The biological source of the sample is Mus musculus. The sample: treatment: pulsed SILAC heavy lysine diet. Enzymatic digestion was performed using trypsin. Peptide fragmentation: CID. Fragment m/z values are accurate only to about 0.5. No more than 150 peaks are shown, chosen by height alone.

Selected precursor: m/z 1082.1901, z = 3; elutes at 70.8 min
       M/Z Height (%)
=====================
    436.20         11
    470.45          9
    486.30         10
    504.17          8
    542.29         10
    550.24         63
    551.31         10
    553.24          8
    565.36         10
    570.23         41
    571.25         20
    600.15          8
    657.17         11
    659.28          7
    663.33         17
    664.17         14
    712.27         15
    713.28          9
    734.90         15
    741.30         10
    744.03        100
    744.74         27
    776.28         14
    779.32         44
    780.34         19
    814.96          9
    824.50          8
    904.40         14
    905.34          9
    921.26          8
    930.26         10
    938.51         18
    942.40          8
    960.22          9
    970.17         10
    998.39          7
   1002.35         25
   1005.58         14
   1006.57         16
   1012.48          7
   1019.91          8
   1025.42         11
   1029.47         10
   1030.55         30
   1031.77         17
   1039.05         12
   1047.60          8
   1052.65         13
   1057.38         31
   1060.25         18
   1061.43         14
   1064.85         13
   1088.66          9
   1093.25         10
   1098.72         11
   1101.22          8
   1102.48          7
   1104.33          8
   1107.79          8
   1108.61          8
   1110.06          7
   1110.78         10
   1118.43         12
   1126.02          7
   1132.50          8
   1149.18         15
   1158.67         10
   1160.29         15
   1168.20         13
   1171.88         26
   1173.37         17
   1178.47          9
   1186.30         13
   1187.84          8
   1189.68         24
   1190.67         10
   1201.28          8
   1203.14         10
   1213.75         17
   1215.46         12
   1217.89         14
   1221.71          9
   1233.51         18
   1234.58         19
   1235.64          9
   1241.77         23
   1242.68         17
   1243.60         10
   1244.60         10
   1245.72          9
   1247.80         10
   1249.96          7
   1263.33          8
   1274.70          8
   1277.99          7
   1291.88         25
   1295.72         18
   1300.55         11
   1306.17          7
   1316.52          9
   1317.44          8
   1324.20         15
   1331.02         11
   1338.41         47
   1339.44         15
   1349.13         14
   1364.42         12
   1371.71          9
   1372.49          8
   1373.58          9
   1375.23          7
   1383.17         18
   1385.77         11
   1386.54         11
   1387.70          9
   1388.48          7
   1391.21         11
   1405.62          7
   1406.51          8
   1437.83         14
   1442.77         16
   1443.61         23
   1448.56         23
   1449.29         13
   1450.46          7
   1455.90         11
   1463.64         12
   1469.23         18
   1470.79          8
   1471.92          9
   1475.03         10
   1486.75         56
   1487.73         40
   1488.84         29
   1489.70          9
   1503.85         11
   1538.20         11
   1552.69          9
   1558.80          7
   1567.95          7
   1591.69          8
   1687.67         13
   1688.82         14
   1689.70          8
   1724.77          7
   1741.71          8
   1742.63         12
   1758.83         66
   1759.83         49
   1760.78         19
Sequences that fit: {"DLQNVSTGDVNVEMNAAPGVDLTQLLNNM[+15.9949]R": "confident"}
Elemental formula: C133H222N40O50S2; Monoisotopic mass: 3243.5500 Da; Precursor mass error: -0.5 ppm; Intensity explained: 36%; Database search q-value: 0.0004; From protein: Keratin, type I cytoskeletal 10 (Krt10, P02535); Residues: 291-320; Taxon: Mus musculus; Neutral mass: 3243.548 Da
Peak assignments: 436.20 [y3], 550.24 [y4], 663.33 [y5], 776.28 [y6], 904.40 [y7], 1005.58 [y8], 1118.43 [y9], 1233.51 [y10], 1486.75 [y13], 744.03 [y13++], 779.32 [y14++], 814.96 [y15++], 1108.61 [y20++], 1338.41 [y25++], 570.23 [b5], 657.17 [b6], 930.26 [b9], 1029.47 [b10], 1687.67 [b16], 1758.83 [b17], 1006.57 [b20++], 1291.88 [b25++], 1724.77 [y16-H2O], 553.24 [b5-NH3], 1012.48 [b10-NH3], 1741.71 [b17-NH3], 1371.71 [b13 or y12-H2O], 551.31 [y4 M+1], 571.25 [b5 M+1], 905.34 [y7 M+1], 1487.73 [y13 M+1], 1688.82 [b16 M+1], 1759.83 [b17 M+1]